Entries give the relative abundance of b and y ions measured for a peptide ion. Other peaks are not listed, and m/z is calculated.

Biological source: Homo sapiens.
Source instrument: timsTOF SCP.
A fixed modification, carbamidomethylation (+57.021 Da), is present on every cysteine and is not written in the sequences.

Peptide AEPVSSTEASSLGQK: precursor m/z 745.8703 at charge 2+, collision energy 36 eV
298.140: 99 [b3]
397.208: 74 [b4]
484.240: 90 [b5]
532.309: 56 [y5]
571.272: 46 [b6]
619.341: 62 [y6]
672.320: 100 [b7]
690.378: 50 [y7]
801.362: 54 [b8]
819.421: 51 [y8]
920.468: 42 [y9]
959.432: 57 [b10]
1007.500: 45 [y10]
1094.532: 21 [y11]
1193.601: 62 [y12]
1290.654: 48 [y13]

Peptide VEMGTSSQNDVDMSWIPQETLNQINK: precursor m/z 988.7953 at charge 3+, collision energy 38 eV
229.118: 15 [b2]
261.156: 24 [y2]
374.240: 23 [y3]
417.180: 10 [b4]
502.298: 13 [y4]
518.228: 10 [b5]
592.817: 100 [y10²⁺]
616.341: 14 [y5]
649.359: 18 [y11²⁺]
692.292: 15 [b7]
729.425: 4 [y6]
742.399: 22 [y12²⁺]
785.915: 15 [y13²⁺]
820.351: 16 [b8]
830.473: 13 [y7]
908.949: 18 [y15²⁺]
959.516: 10 [y8]
1049.420: 6 [b10]
1148.489: 12 [b11]
1180.563: 13 [y20²⁺]
1184.627: 13 [y10]
1263.516: 7 [b12]
1297.711: 15 [y11]
1303.114: 23 [y23²⁺]

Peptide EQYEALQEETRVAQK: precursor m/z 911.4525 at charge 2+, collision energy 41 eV
258.108: 69 [b2]
346.208: 57 [y3]
445.277: 77 [y4]
550.214: 100 [b4]
621.251: 60 [b5]
702.426: 72 [y6]
734.336: 39 [b6]
831.468: 47 [y7]
960.511: 69 [y8]
1088.569: 42 [y9]

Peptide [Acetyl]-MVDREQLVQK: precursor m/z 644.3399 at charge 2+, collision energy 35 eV
275.171: 66 [y2]
374.240: 25 [y3]
487.324: 48 [y4]
544.255: 66 [b4]
615.382: 49 [y5]
673.297: 100 [b5]
744.425: 42 [y6]
801.356: 45 [b6]
900.526: 42 [y7]
914.440: 81 [b7]
1013.508: 43 [b8]
1114.621: 58 [y9]
1141.567: 31 [b9]

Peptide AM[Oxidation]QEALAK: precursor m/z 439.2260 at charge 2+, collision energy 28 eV
218.150: 37 [y2]
219.080: 33 [b2]
331.234: 24 [y3]
402.271: 38 [y4]
476.181: 39 [b4]
531.314: 29 [y5]
547.218: 31 [b5]
659.372: 100 [y6]
806.408: 15 [y7]

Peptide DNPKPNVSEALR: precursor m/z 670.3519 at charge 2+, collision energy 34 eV
230.077: 60 [b2]
327.130: 18 [b3]
359.240: 100 [y3]
455.225: 82 [b4]
575.315: 26 [y5]
674.383: 37 [y6]
788.426: 80 [y7]
885.479: 98 [y8]
1110.627: 91 [y10]